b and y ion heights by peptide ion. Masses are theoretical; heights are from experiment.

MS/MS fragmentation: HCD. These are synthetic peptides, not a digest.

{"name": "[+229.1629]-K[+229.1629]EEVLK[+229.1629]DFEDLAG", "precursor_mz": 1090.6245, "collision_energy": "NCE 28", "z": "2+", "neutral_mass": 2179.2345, "moz": [587.428, 707.965, 716.471, 765.479, 839.013, 845.513, 903.534, 944.582, 961.048, 1017.590, 1053.109, 1057.666, 1123.583, 1236.667, 1335.736, 1464.778], "ab": [4, 11, 6, 61, 6, 4, 21, 4, 100, 40, 46, 4, 4, 2, 3, 3], "label": ["b1", "b6++", "b2", "b7++", "b8++", "b3", "b9++", "b4", "b10++", "b11++", "b12++", "b5", "y8", "y9", "y10", "y11"]}

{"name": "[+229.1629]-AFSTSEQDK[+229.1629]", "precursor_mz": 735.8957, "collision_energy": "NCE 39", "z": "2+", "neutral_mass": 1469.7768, "moz": [301.207, 376.276, 448.276, 491.303, 535.308, 619.361, 636.355, 723.387, 748.404, 835.436, 852.430, 936.484, 980.489, 1023.516, 1095.516, 1170.584], "ab": [64, 100, 30, 17, 19, 19, 14, 11, 9, 14, 14, 10, 7, 14, 22, 13], "label": ["b1", "y1", "b2", "y2", "b3", "y3", "b4", "b5", "y4", "y5", "b6", "y6", "b7", "y7", "b8", "y8"]}

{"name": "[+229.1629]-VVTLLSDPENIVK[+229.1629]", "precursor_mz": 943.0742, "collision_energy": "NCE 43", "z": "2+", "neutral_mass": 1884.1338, "moz": [329.239, 376.276, 428.307, 475.344, 529.355, 588.428, 642.439, 702.471, 755.523, 842.555, 928.567, 957.582], "ab": [100, 73, 54, 45, 65, 9, 46, 16, 24, 6, 48, 34], "label": ["b1", "y1", "b2", "y2", "b3", "y3", "b4", "y4", "b5", "b6", "y6", "b7"]}

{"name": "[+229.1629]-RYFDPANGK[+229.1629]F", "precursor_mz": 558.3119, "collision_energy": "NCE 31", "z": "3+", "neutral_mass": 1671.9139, "moz": [193.639, 348.705, 406.219, 454.745, 490.264, 523.344, 580.366, 694.409, 696.403, 765.446, 811.430, 862.498], "ab": [1, 1, 100, 2, 3, 1, 16, 5, 4, 2, 6, 24], "label": ["b1++", "b3++", "b4++", "b5++", "b6++", "y2", "y3", "y4", "b3", "y5", "b4", "y6"]}

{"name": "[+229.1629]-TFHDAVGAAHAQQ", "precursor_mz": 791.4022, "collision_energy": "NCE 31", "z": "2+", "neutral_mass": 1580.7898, "moz": [147.076, 275.135, 331.218, 346.172, 450.742, 478.286, 479.253, 483.231, 514.772, 550.290, 554.268, 615.345, 618.820, 654.338, 682.327, 718.368, 730.372, 801.409, 852.432, 900.478, 957.499, 1028.536, 1099.573, 1236.632, 1307.669], "ab": [25, 5, 13, 7, 11, 7, 25, 30, 48, 59, 10, 7, 88, 100, 10, 82, 39, 17, 10, 21, 13, 47, 90, 13, 8], "label": ["y1", "y2", "b1", "y3", "b6++", "b2", "b7++", "y4", "b8++", "b9++", "y5", "b3", "b10++", "b11++", "y7", "b12++", "b4", "b5", "y9", "b6", "b7", "b8", "b9", "b10", "b11"]}

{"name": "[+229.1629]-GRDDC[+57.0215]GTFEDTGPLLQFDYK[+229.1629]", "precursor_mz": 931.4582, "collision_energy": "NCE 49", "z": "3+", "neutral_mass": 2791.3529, "moz": [222.150, 279.664, 287.192, 337.177, 376.276, 417.192, 443.293, 445.703, 496.227, 539.339, 558.320, 569.761, 634.282, 654.366, 673.347, 691.796, 770.830, 801.434, 890.399, 991.446, 1138.515, 1267.557, 1382.584], "ab": [16, 31, 20, 88, 85, 10, 25, 9, 16, 100, 31, 9, 21, 21, 62, 41, 7, 16, 10, 11, 9, 9, 21], "label": ["b2++", "b3++", "b1", "b4++", "y1", "b5++", "b2", "b6++", "b7++", "y2", "b3", "b8++", "b9++", "y3", "b4", "b10++", "b12++", "y4", "b6", "b7", "b8", "b9", "b10"]}

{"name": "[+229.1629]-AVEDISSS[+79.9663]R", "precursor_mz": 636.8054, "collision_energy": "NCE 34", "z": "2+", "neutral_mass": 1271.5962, "moz": [175.119, 301.207, 400.276, 529.318, 644.345, 757.429, 844.461], "ab": [19, 17, 10, 9, 100, 12, 20], "label": ["y1", "b1", "b2", "b3", "b4", "b5", "b6"]}

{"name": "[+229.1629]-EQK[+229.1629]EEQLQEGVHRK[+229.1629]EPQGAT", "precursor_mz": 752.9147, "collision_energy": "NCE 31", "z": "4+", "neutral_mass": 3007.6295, "moz": [359.213, 422.768, 473.235, 487.290, 551.811, 558.322, 615.840, 626.852, 672.382, 704.897, 736.411, 769.418, 800.933, 829.443, 833.447, 841.462, 846.141, 878.492, 878.978, 884.149, 889.989, 940.185, 954.018, 959.536, 1018.540], "ab": [25, 20, 30, 55, 60, 10, 60, 15, 20, 100, 40, 20, 65, 20, 30, 15, 25, 15, 15, 25, 15, 10, 25, 10, 15], "label": ["b1", "b3++", "y5", "b4++", "b5++", "y8++", "b6++", "y9++", "b7++", "y11++", "b8++", "y12++", "b9++", "b10++", "y13++", "y18+++", "b15+++", "b16+++", "b11++", "y19+++", "y14++", "b18+++", "y15++", "y7", "y16++"]}